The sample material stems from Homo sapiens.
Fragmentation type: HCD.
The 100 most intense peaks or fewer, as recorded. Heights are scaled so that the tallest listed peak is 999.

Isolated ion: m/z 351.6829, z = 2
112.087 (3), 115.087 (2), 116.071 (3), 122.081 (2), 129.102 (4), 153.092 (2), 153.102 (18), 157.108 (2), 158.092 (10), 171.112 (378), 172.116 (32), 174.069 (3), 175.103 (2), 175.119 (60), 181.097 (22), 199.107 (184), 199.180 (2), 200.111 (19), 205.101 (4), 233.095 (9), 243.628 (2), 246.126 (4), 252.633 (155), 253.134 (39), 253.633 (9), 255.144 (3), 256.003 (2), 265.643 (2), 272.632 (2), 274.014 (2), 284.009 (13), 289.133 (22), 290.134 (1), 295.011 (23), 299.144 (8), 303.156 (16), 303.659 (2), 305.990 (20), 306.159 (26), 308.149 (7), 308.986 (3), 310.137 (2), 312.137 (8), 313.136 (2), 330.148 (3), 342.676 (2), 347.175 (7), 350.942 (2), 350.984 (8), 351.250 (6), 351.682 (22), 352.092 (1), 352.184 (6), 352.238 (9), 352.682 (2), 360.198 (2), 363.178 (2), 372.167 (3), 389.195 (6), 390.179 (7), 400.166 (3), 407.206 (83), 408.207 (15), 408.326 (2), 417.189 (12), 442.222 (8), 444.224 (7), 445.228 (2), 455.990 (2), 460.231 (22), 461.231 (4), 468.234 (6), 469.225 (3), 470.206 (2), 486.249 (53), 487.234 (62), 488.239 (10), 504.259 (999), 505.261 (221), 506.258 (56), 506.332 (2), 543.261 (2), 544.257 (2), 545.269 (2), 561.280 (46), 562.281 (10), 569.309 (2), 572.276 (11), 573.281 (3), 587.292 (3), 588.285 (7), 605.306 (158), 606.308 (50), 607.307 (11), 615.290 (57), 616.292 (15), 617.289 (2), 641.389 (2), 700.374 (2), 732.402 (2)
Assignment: PTPTMR
Conf.: 99%
Mods: none | Elemental formula: C29H51N9O9S | Mass error: -2.6 ppm | Matched intensity: 85% | Cleavages seen: 5 of 5 | Residues the ladder does not order: none
Assigned peaks: 112.09 [imm. R-NH3], 157.11 [y1-H2O], 158.09 [y1-NH3], 171.11 [a2], 172.12 [a2 iso1], 175.12 [y1], 181.10 [b2-H2O], 199.11 [b2], 200.11 [b2 iso1], 205.10 [TM-CO internal], 233.10 [TM internal], 243.63 [y4-H2O²⁺], 252.63 [y4²⁺], 253.13 [y4²⁺ iso1], 289.13 [y2-NH3], 290.13 [y2-NH3 iso1], 303.16 [y5²⁺], 303.66 [y5²⁺ iso1], 306.16 [y2], 312.14 [PTM-H2O internal], 330.15 [PTM internal], 342.68 [parent-H2O²⁺], 351.68 [parent²⁺], 352.18 [parent²⁺ iso1], 352.68 [parent²⁺ iso2], 389.20 [y3-H2O], 390.18 [y3-NH3], 407.21 [y3], 408.21 [y3 iso1], 486.25 [y4-H2O], 487.23 [y4-NH3], 488.24 [y4-NH3 iso1], 504.26 [y4], 505.26 [y4 iso1], 587.29 [y5-H2O], 588.29 [y5-NH3], 605.31 [y5], 606.31 [y5 iso1], 607.31 [y5 iso2]